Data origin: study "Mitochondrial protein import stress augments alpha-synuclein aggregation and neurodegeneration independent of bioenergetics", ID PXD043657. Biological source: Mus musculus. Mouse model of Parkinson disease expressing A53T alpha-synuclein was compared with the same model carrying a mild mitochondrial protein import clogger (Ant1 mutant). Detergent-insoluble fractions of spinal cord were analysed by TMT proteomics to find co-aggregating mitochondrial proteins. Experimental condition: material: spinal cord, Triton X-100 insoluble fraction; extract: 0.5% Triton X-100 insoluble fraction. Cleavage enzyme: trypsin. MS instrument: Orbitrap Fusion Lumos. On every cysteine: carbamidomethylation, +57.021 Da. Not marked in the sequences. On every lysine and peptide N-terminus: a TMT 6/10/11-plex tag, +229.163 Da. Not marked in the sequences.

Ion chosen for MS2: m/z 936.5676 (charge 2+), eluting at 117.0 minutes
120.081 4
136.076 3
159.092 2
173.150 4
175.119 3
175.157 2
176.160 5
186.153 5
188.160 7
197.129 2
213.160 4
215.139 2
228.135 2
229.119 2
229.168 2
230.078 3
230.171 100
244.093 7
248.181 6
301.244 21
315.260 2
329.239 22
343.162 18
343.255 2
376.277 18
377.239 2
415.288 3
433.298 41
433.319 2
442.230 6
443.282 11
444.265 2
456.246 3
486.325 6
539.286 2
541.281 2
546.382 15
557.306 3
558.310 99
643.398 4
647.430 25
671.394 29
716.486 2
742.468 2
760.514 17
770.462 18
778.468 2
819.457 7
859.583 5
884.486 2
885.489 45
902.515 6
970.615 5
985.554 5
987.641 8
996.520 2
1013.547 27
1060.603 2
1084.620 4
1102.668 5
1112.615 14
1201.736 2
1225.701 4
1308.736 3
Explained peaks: 230.171 -> intact tag; 558.310 -> b3; 885.489 -> b6; 433.298 -> y2; 671.394 -> b4; 1013.547 -> b7; 647.430 -> y4; 329.239 -> b1; 301.244 -> a1; 770.462 -> b5; 343.162 -> int NDI; 376.277 -> y1; 760.514 -> y5; 546.382 -> y3; 1112.615 -> b8; 443.282 -> b2; 987.641 -> y7; 244.093 -> int DQ; 442.230 -> int NDIV; 970.615 -> y7-NH3; 1102.668 -> y8; 859.583 -> y6; 985.554 -> a7; 1225.701 -> b9; 213.160 -> int IV; 1084.620 -> a8; 643.398 -> a4; 230.078 -> int ND; 1308.736 -> b10-H2O; 415.288 -> a2; 456.246 -> int IVDQ; 541.281 -> b3-NH3; 228.135 -> int QV; 742.468 -> a5; 1201.736 -> y9; 215.139 -> int IT; 197.129 -> int IT-H2O; 996.520 -> b7-NH3; 229.119 -> int DI
Sequences that fit:
1. VNDIVDQVITIGK, 99%
Modifications: only the fixed ones
Molecular formula: C78[13C]8H148N18[15N]2O25
Matched intensity: 87%
Backbone bonds with an ion: 12 of 12
Species: Mus musculus
Residues whose order the peaks leave open: none